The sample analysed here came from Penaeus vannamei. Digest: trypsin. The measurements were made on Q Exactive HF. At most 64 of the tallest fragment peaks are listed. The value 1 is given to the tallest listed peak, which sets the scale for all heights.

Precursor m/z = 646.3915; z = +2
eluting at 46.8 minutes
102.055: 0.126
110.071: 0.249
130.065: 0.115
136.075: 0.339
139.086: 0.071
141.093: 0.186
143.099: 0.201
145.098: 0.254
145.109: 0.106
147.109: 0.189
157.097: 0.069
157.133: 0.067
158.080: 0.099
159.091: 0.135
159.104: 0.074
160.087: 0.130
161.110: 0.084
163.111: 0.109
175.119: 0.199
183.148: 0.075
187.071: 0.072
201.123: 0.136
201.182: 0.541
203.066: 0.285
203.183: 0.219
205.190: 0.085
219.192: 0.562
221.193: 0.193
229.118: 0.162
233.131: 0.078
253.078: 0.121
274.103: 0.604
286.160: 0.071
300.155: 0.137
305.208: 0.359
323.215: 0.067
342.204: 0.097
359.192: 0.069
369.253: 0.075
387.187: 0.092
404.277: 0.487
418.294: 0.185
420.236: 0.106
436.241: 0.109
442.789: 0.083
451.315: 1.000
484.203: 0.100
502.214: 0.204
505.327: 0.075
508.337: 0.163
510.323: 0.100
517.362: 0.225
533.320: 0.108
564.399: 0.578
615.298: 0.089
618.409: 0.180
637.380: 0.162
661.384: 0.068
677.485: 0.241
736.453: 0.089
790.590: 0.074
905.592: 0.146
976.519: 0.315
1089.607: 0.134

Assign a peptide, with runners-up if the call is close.
SDAIDLLIK[+304.2054] (prob. 99%)

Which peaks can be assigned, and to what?
| m/z | ion |
|---|---|
| 451.315 | y(1) |
| 274.103 | b(3) |
| 564.399 | y(2) |
| 203.066 | b(2) |
| 677.485 | y(3) |
| 502.214 | b(5) |
| 637.380 | prec-H2O^2+ |
| 905.592 | y(5) |
| 300.155 | internal-DAI |
| 484.203 | b(5)-H2O |
| 342.204 | internal-IDL |
| 387.187 | b(4) |
| 615.298 | b(6) |
| 359.192 | a(4) |

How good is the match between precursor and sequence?
Theory gives m/z 646.3924; the error is then -1.3 ppm.